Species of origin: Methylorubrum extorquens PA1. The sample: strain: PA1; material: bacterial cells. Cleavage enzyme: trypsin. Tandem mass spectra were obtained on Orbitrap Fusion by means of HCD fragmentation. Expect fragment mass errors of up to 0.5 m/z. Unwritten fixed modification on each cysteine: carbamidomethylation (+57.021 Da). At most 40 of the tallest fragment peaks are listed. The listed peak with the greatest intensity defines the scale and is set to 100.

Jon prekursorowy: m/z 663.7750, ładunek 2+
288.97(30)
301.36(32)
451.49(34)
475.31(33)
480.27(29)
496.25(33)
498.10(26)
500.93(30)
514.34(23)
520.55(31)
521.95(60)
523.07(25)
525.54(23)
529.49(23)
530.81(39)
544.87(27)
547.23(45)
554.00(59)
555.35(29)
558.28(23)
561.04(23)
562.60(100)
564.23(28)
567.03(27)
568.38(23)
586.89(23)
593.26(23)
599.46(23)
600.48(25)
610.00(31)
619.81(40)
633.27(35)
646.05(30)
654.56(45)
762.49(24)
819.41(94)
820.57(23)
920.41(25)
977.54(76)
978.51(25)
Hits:
1. AM(ox)MGTGEASGENR, 50%
2. AMM(ox)GTGEASGENR, 45%
Protein match: Cell division protein FtsZ (ftsZ, A0AAX3WBU7)
Residues: 227-239
Protein's organism: Methylorubrum extorquens
Observed mass: 1325.535 Da
Peaks accounted for under the best match: 288.97 [y2] | 475.31 [y4] | 480.27 [a5] | 547.23 [b6-H2O] | 562.60 [y5] | 633.27 [y6] | 654.56 [prec-H2O(2+)] | 762.49 [y7] | 819.41 [y8] | 820.57 [y8 M+1] | 920.41 [y9] | 977.54 [y10] | 978.51 [y10 M+1]